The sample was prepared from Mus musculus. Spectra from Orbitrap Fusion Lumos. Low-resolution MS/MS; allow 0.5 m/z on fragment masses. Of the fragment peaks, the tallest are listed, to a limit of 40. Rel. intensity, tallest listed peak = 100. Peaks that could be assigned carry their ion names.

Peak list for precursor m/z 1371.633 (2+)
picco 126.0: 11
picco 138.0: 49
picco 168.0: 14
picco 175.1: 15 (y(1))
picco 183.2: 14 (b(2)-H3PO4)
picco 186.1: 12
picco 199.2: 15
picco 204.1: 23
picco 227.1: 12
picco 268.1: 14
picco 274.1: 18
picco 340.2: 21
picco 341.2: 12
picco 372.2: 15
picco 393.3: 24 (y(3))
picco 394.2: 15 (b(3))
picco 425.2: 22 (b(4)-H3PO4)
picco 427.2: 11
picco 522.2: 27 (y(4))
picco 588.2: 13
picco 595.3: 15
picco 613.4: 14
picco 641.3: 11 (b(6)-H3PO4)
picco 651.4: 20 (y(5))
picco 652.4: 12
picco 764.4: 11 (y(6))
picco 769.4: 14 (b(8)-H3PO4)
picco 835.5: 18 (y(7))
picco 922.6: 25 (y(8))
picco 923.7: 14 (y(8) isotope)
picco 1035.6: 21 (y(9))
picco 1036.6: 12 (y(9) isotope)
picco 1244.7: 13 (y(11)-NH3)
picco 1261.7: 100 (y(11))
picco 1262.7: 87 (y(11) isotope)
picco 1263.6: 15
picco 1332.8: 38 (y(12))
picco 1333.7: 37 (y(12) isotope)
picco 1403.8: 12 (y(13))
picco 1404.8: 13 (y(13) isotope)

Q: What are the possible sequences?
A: LS[Phospho]LESEGANEGATAAPELSALEEAFR
How sure: very likely
Not ruled out: LSLES[Phospho]EGANEGATAAPELSALEEAFR (long shot)
Same sequence; the site is what is uncertain.

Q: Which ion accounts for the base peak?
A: m/z 1261.7 is assigned as y(11), that is, the last 11 residues (PELSALEEAFR), charge 1+.

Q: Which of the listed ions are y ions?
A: y1, y3, y4, y5, y6, y7, y8, y9, y11, y12 and y13.